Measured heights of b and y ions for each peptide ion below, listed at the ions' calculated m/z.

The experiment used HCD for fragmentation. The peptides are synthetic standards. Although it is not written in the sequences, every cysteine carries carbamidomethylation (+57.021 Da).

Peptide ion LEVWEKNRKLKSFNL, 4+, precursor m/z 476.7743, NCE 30
132.102(48)(y1) 243.134(77)(b2) 246.145(7)(y2) 342.202(10)(b3) 504.628(2)(b12³⁺) 521.632(33)(y12³⁺) 553.651(7)(b13³⁺) 554.654(82)(y13³⁺)
591.665(100)(b14³⁺) 592.333(81)(b9²⁺) 597.669(86)(y14³⁺) 608.340(4)(y5) 624.383(18)(y10²⁺) 648.875(4)(b10²⁺) 688.904(37)(y11²⁺) 781.944(60)(y12²⁺)
829.972(5)(b13²⁺)

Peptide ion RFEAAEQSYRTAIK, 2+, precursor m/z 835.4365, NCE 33
433.219(50)(b3) 619.799(100)(b10²⁺) 704.336(100)(b6) 762.384(100)(b13²⁺)

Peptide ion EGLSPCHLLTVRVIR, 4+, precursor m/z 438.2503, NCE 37
175.119(29)(y1) 187.071(2)(b2) 288.203(4)(y2) 321.724(2)(y5²⁺) 369.577(16)(y9³⁺) 372.248(14)(y6²⁺) 387.271(5)(y3) 422.920(11)(y10³⁺)
428.790(35)(y7²⁺) 455.271(26)(y11³⁺) 484.282(7)(y12³⁺) 485.332(59)(y8²⁺) 553.861(100)(y9²⁺) 633.877(87)(y10²⁺) 682.403(12)(y11²⁺) 725.919(2)(y12²⁺)
743.489(2)(y6) 856.573(6)(y7) 969.657(5)(y8)

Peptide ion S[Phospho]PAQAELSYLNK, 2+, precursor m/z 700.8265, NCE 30
147.113(5)(y1) 261.156(16)(y2) 265.058(9)(b2) 336.096(19)(b3) 374.240(10)(y3) 464.154(7)(b4) 533.282(11)(y9²⁺) 535.191(2)(b5)
537.303(10)(y4) 617.327(8)(y11²⁺) 624.335(19)(y5) 664.234(2)(b6) 737.419(16)(y6) 866.462(20)(y7) 937.499(45)(y8) 1065.557(100)(y9)
1136.595(7)(y10)

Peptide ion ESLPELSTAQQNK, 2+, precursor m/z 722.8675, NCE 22
147.113(1)(y1) 217.082(5)(b2) 261.156(2)(y2) 330.166(6)(b3) 389.214(3)(y3) 427.219(1)(b4) 517.273(4)(y4) 556.261(2)(b5)
558.288(100)(y10²⁺) 588.310(4)(y5) 614.830(15)(y11²⁺) 669.345(3)(b6) 689.358(7)(y6) 756.377(1)(b7) 776.390(17)(y7) 889.474(7)(y8)
1018.516(2)(y9) 1115.569(28)(y10)

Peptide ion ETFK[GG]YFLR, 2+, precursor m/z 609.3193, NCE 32
175.119(21)(y1) 231.098(5)(b2) 288.203(17)(y2) 420.740(8)(y5²⁺) 435.271(39)(y3) 494.274(20)(y6²⁺) 544.798(3)(y7²⁺) 598.335(100)(y4)
840.473(33)(y5) 987.541(23)(y6) 1088.589(2)(y7)

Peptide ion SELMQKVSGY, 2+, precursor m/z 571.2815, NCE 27
182.081(28)(y1) 217.082(100)(b2) 239.103(29)(y2) 326.135(11)(y3) 330.166(56)(b3) 406.702(9)(y7²⁺) 461.206(5)(b4) 463.244(20)(y8²⁺)
553.298(60)(y5) 681.357(65)(y6) 812.397(78)(y7) 816.428(25)(b7) 903.460(23)(b8) 925.481(64)(y8) 960.482(7)(b9)

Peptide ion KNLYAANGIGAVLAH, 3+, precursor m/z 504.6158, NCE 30
156.077(35)(y1) 220.137(2)(y4²⁺) 227.114(20)(y2) 243.145(1)(b2) 284.166(2)(y6²⁺) 331.187(2)(b6²⁺) 340.198(18)(y3) 340.708(3)(y7²⁺)
356.229(4)(b3) 388.208(6)(b7²⁺) 416.719(23)(b8²⁺) 439.266(16)(y4) 510.303(8)(y5) 519.293(7)(b4) 567.325(100)(y6) 590.330(16)(b5)
661.367(17)(b6) 680.409(4)(y7) 737.430(5)(y8) 775.410(3)(b7) 832.431(37)(b8) 945.515(2)(b9) 1002.537(1)(b10)

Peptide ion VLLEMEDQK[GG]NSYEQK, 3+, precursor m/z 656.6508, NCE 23
147.113(1)(y1) 213.160(25)(b2) 275.171(2)(y2) 326.244(3)(b3) 404.214(2)(y3) 455.286(2)(b4) 505.749(1)(y7²⁺) 567.277(2)(y4)
569.778(2)(y8²⁺) 627.291(2)(y9²⁺) 654.309(3)(y5) 691.813(3)(y10²⁺) 757.333(21)(y11²⁺) 768.352(6)(y6) 821.854(25)(y12²⁺) 878.396(100)(y13²⁺)
934.938(17)(y14²⁺) 1010.490(3)(y7) 1138.549(2)(y8) 1253.576(2)(y9) 1382.618(1)(y10)